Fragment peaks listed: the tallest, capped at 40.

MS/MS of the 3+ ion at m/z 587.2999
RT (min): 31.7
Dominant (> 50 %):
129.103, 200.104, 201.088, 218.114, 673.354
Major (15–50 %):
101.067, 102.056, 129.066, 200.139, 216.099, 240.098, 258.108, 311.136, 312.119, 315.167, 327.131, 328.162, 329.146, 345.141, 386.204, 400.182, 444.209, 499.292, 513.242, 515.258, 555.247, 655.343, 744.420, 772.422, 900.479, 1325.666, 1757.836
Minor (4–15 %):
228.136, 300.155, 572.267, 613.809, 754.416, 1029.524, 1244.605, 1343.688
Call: AKDALSSVQESQVAQQA
Est. probability: 0.99
Could also be: none in contention
Mods: none
Chemical formula: C72H122N22O29
Calculated monoisotopic mass: 1758.8748 Da
Precursor mass error: +1.7 ppm
Share of listed intensity explained: 73%
Ion assignments: 218.11 [y2] | 200.14 [b2] | 315.17 [b3] | 386.20 [b4] | 499.29 [b5] | 673.35 [b7] | 772.42 [b8] | 900.48 [b9] | 1029.52 [b10] | 1244.61 [b12] | 1343.69 [b13] | 200.10 [y2-H2O] | 201.09 [y2-NH3] | 328.16 [y3-H2O] | 329.15 [y3-NH3] | 400.18 [y4-NH3] | 655.34 [b7-H2O] | 754.42 [b8-H2O] | 613.81 [b12-H2O^2+] | 1325.67 [b13-H2O] | 216.10 [int. SQ] | 228.14 [int. VQ] | 240.10 [int. QE-H2O] | 258.11 [int. QE] | 300.16 [int. DAL] | 327.13 [int. QES-H2O] | 345.14 [int. QES] | 444.21 [int. SVQE] | 102.06 [imm(E)]

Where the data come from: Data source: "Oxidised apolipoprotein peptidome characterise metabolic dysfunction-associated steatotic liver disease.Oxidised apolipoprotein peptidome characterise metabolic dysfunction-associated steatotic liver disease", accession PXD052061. Derived from Homo sapiens. Recorded for this sample: material: serum. Enzyme: none (no digestion step). Acquisition was done on Q Exactive.